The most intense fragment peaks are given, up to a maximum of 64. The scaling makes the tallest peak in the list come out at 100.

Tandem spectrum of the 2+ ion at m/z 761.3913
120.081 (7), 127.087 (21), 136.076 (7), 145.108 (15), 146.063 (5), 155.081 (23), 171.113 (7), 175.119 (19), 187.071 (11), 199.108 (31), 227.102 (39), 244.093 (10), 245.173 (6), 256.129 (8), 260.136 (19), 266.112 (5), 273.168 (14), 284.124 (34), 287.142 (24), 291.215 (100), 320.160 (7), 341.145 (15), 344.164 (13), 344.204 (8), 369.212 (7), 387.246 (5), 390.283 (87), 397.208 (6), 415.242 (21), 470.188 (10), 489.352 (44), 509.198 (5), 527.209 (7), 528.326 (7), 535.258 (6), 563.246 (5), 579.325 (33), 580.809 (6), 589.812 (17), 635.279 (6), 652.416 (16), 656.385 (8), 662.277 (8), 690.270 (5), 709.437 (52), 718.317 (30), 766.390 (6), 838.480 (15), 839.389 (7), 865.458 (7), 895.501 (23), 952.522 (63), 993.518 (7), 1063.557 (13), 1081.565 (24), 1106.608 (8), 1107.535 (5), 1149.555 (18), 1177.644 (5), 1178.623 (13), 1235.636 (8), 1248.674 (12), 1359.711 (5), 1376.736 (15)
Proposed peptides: {"[+42.0106]-MLGPEGGEGYVVK[+144.1021]": "99%"}
Modified residues: acetylation on the N-terminus and an iTRAQ 4-plex tag on K13 | Error: +0.9 ppm | Backbone bonds with an ion: 11 of 12 | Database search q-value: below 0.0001 | From protein: Heterogeneous nuclear ribonucleoprotein F (Hnrnpf, Q9Z2X1) | Position in protein: 2-14 | Measured neutral mass: 1520.768 Da
Labelled peaks:
y1: 291.215
y2: 390.283
y3: 489.352
y4: 652.416
y5: 709.437
y6: 838.480
y7: 895.501
y8: 952.522
y9: 1081.565
y10: 1178.623
y10(2+): 589.812
y11: 1235.636
b2: 287.142
b3: 344.164
y9-H2O: 1063.557
y10-H2O(2+): 580.809
a1: 146.063
internal-GP-CO: 127.087
internal-GP: 155.081
internal-LG: 171.113
internal-EG: 187.071
internal-PE-CO: 199.108
internal-PE: 227.102
internal-EGG: 244.093
internal-GPE-H2O: 266.112
internal-GPE: 284.124
internal-GYV: 320.160
internal-GPEG: 341.145
internal-LGPE: 397.208
internal-PEGGE: 470.188
internal-PEGGEG: 527.209
imm. Y: 136.076
whole tag: 145.108

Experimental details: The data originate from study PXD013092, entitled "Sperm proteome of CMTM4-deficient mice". Biological source: Mus musculus. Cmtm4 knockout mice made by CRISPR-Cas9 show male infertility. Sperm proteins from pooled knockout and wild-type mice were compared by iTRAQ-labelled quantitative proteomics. The sample: material: sperm; itraq mix: Cmtm4 knockout and wild type. The protease here was trypsin. Spectra were acquired on Q Exactive.